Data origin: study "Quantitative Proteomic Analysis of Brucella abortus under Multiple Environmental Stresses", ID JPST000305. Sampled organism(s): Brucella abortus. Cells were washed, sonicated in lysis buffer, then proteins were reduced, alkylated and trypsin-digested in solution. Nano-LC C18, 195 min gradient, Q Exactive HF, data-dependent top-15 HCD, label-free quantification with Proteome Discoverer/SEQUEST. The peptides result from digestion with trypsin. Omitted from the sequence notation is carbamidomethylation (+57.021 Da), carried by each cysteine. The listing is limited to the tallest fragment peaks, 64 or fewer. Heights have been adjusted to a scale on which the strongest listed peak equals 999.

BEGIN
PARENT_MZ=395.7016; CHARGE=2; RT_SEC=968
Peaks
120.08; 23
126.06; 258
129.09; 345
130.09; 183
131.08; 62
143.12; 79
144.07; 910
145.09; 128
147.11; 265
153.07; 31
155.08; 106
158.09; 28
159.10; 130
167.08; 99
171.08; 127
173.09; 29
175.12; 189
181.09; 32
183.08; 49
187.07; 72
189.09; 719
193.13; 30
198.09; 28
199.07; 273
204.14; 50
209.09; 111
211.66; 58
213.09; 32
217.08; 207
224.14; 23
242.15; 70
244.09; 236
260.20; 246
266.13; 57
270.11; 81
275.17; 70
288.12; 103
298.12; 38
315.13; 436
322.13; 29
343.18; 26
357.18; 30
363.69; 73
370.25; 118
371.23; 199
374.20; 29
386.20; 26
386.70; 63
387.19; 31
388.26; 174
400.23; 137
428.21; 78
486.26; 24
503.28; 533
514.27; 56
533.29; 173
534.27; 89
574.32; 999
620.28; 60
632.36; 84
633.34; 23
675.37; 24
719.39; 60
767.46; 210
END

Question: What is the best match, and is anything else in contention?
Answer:
  DTADQLK - 99%

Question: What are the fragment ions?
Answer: y1 at 147.11, y2 at 260.20, y3 at 388.26, y4 at 503.28, y5 at 574.32, y6 at 675.37, b2 at 217.08, b3 at 288.12, y1-NH3 at 130.09, y3-H2O at 370.25, y3-NH3 at 371.23, b2-H2O at 199.07, b3-H2O at 270.11, a2 at 189.09, precursor-NH3++ at 387.19, int TA-H2O at 155.08, int TA at 173.09, int AD at 187.07, int DQ at 244.09, int ADQ at 315.13, int DQL at 357.18, int ADQL at 428.21

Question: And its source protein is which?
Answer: Protein translocase subunit SecY (secY, Q57CS8), residues 342 to 348.

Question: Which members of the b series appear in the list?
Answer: b2 and b3.

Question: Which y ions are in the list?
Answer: y1, y2, y3, y4, y5 and y6.